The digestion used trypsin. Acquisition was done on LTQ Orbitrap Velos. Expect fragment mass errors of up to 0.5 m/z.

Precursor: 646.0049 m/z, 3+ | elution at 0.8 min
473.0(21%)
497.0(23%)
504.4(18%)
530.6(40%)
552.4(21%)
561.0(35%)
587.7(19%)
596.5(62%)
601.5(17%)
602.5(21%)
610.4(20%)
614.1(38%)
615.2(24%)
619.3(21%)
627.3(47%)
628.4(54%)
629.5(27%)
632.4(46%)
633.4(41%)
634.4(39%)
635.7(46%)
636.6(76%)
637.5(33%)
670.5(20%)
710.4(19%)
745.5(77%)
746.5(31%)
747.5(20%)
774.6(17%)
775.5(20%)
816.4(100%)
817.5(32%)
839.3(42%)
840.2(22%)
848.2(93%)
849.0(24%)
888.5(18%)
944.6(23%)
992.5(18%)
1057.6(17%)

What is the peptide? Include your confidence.
LKPQENPNAQAIQDELK (confidence 99%)

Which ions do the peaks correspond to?
473.0  y8++
497.0  b9++
504.4  y4
561.0  b10++
596.5  b11++
614.1  y11++
632.4  y5
710.4  b6
745.5  y6
746.5  y6 M+1
774.6  b14++
816.4  y7
817.5  y7 M+1
839.3  b15++
848.2  y15++
944.6  y8
992.5  b9

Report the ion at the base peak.
That peak, m/z 816.4, is y7: the last 7 residues (AIQDELK), charge 1+.

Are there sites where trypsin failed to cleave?
Missed cleavages: none.

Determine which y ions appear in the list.
y4, y5, y6, y7, y8, y11 and y15.

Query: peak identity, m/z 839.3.
Peak at m/z 839.3, assigned b15++: the first 15 residues (LKPQENPNAQAIQDE), charge 2+.